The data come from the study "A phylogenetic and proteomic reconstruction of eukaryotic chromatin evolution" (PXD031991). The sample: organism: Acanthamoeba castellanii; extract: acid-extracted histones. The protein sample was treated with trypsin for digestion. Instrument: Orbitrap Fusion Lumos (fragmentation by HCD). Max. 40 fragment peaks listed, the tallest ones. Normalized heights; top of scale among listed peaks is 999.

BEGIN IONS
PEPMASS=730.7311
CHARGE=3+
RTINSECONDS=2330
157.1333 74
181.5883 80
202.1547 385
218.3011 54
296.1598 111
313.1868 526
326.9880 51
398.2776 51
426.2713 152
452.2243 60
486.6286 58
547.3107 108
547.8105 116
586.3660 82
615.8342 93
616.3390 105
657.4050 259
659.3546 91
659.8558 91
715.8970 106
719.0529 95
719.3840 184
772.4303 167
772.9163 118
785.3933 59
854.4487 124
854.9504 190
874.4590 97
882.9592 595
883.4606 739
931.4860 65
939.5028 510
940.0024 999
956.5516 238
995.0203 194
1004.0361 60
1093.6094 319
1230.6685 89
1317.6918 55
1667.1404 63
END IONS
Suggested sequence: K[Propionyl]QIGYNLSHHK[Propionyl]DAGGAIIR, probability 90%
Precursor mass error: +0.4 ppm
Explained intensity: 84%
Bond coverage: 12 of 18
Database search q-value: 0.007
Measured neutral mass: 2189.171 Da
Annotation: 157.1333: a1, 296.1598: b2-NH3, 313.1868: b2, 398.2776: a3, 426.2713: b3, 452.2243: internal NLSH, 547.3107: y10++, 547.8105: y10++ 13C, 586.3660: y6, 615.8342: y11++, 616.3390: y11++ 13C, 657.4050: y7, 659.3546: y12++, 659.8558: y12++ 13C, 715.8970: y13++, 772.4303: y8, 772.9163: y14++, 854.4487: y15++, 854.9504: y15++ 13C, 882.9592: y16++, 883.4606: y16++ 13C, 939.5028: y17++, 940.0024: y17++ 13C, 956.5516: y9, 995.0203: y18-NH3++, 1093.6094: y10, 1230.6685: y11, 1317.6918: y12